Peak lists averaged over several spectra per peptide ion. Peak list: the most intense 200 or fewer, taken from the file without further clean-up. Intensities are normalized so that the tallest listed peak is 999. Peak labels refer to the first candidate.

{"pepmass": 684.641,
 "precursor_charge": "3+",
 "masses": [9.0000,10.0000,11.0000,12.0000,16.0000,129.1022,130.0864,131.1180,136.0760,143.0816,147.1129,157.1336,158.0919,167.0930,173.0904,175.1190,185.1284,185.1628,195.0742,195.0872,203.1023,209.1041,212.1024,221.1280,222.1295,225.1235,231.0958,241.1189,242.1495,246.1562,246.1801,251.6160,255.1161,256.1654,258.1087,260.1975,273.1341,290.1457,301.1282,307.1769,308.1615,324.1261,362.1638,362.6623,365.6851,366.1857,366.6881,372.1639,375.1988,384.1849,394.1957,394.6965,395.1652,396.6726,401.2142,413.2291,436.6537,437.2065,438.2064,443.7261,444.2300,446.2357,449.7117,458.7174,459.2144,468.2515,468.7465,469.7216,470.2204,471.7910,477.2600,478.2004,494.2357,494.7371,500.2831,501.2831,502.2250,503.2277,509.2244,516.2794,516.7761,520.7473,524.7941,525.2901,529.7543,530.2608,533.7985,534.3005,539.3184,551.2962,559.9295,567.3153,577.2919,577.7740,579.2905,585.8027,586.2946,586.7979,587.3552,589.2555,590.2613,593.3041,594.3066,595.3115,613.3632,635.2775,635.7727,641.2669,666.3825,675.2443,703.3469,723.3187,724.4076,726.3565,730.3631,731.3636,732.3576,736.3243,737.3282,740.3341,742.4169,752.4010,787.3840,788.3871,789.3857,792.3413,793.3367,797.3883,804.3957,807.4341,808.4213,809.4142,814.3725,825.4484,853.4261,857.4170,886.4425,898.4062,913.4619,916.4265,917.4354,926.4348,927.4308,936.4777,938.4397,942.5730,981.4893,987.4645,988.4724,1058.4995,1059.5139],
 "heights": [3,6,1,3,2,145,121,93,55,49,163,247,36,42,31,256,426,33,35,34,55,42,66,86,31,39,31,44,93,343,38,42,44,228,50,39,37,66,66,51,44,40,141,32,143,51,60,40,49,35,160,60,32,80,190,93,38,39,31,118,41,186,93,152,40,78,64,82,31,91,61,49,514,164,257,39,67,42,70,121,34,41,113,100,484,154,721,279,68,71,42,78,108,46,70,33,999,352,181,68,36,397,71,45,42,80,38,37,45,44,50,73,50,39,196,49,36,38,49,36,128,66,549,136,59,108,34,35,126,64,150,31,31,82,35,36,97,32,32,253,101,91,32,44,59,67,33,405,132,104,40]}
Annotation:
143.0816 AA internal
157.1336 LA-CO internal
158.0919 y1-NH3
167.0930 GH-CO internal
175.1190 y1
185.1284 LA internal
195.0872 GH internal
246.1562 y2
256.1654 LAA internal
258.1087 AEG internal
324.1261 EGH internal
365.6851 y6(2+)
366.1857 y6(2+) M+1
375.1988 y3
394.1957 y7(2+)
394.6965 y7(2+) M+1
395.1652 AEGH internal
446.2357 y4
449.7117 y8-H2O(2+)
458.7174 y8(2+)
459.2144 y8(2+) M+1
494.2357 y9(2+)
494.7371 y9(2+) M+1
520.7473 y10-H2O(2+)
529.7543 y10(2+)
530.2608 y10(2+) M+1
577.2919 y11-H2O(2+)
586.2946 y11(2+)
586.7979 y11(2+) M+1
593.3041 y5
594.3066 y5 M+1
595.3115 y5 M+2
730.3631 y6
731.3636 y6 M+1
732.3576 y6 M+2
787.3840 y7
788.3871 y7 M+1
789.3857 y7 M+2
916.4265 y8
917.4354 y8 M+1
987.4645 y9
988.4724 y9 M+1
1058.4995 y10
1059.5139 y10 M+1
Candidate: DMAQM(+15.99)C(+57.02)KLAAEGHFAEAR
Match confidence: more likely than not
Competing matches: DM(+15.99)AQMC(+57.02)KLAAEGHFAEAR [less likely]
These differ only in where the modification sits.
Protein match: 4-hydroxy-tetrahydrodipicolinate synthase (dapA, P0A6L2) | Location: 213-230 | Organism: Escherichia coli

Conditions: The sample was sourced from Escherichia coli. Fragmentation method: HCD.